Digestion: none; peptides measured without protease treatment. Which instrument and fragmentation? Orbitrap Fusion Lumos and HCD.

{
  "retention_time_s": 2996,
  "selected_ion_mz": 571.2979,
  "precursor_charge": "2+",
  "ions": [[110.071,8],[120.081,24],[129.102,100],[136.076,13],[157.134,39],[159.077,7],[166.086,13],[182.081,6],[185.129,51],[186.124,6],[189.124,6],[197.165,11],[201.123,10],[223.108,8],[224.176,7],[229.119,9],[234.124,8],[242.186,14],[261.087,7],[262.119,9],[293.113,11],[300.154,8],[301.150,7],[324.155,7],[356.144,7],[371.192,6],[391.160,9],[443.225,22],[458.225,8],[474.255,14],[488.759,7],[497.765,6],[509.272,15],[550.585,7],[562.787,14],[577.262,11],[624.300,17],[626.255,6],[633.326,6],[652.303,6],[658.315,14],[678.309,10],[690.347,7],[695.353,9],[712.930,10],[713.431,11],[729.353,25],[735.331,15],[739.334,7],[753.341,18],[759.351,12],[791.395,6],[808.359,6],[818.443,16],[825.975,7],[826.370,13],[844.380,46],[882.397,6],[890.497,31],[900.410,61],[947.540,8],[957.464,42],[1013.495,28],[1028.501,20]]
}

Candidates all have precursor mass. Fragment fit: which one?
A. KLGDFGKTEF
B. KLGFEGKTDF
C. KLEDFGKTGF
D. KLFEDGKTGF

D fits best. b and y ions that find a matching peak: 5 for A, 5 for B, 11 for C and 13 for D.

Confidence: very strong, 99%
Ions assigned: 120.081: imm. F, 166.086: y1, 223.108: y2, 224.176: b2-H2O, 242.186: b2, 301.150: DGK internal, 324.155: y3, 488.759: b9++, 509.272: y5, 562.787: p-NH3++, 624.300: y6, 633.326: b5, 690.347: b6, 735.331: y7-H2O, 753.341: y7, 818.443: b7, 882.397: y8-H2O, 900.410: y8, 1013.495: y9